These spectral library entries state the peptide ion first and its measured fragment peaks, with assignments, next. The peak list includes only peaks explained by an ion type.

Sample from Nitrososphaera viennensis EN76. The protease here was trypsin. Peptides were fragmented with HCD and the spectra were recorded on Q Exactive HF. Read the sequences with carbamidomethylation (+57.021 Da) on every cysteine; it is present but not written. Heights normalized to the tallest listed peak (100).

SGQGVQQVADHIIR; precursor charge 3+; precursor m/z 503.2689
129.113   5.20 (imm(R))
145.060   13.51 (b2+)
157.108   9.23 (y1-H2O+)
158.092   38.47 (y1-NH3+)
175.118   100.00 (y1+)
285.155   4.40 (internal QGV)
362.707   6.50 (y6++)
467.266   4.16 (y8-H2O++)
467.760   5.38 (y8-NH3++)
531.294   10.78 (y9-H2O++)
531.787   13.47 (y9-NH3++)
538.343   12.10 (y4+)
540.300   5.86 (y9++)
618.345   14.39 (y11++)
653.372   5.75 (y5+)
673.861   4.06 (y12-NH3++)
724.408   20.07 (y6+)
823.477   13.03 (y7+)
951.534   9.10 (y8+)
Confidence: very strong